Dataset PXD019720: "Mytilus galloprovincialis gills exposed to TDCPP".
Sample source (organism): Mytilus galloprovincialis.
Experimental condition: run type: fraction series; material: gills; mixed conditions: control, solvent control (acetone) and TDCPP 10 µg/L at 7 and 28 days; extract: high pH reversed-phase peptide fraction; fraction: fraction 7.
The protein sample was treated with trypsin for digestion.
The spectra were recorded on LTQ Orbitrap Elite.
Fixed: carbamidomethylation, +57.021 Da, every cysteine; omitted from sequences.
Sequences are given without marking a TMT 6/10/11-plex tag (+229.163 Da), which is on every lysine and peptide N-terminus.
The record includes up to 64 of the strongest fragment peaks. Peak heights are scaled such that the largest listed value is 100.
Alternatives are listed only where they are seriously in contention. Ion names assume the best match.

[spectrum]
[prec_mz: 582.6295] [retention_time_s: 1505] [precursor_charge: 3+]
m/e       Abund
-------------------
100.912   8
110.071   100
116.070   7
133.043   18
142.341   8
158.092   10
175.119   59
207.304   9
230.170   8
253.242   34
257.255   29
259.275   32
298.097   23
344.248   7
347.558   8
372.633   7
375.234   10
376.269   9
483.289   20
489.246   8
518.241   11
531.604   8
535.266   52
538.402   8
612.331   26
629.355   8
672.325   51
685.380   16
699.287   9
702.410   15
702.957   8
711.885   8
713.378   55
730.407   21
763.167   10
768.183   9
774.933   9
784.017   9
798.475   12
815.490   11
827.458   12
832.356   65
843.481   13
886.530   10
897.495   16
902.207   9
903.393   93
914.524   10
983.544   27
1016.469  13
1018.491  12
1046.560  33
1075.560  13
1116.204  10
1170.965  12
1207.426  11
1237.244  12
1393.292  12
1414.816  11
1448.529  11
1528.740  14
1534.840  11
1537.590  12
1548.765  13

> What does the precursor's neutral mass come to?
(m/z − 1.00728) × 3 = 1744.867 Da.

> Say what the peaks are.
Imm-H (110.07), Imm-C(cam) (133.04), y1-NH3+ (158.09), y1+ (175.12), tag ion (230.17), int. CH (298.10), y3+ (375.23), b2-NH3+ (483.29), y4-NH3+ (518.24), y4+ (535.27), b3-NH3+ (612.33), b3+ (629.36), y5+ (672.33), a4+ (702.41), b4-NH3+ (713.38), b4+ (730.41), a5+ (815.49), y6+ (832.36), b5+ (843.48), a6+ (886.53), b6-NH3+ (897.50), y7+ (903.39), b6+ (914.52), y8+ (1016.47)

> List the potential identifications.
* RNETIACHCTVR: 99%

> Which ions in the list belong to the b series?
b3, b4, b5 and b6.

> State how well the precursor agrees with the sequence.
Compared with the calculated m/z (582.6294), the error amounts to +0.2 ppm.

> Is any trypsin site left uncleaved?
1 found, after R1.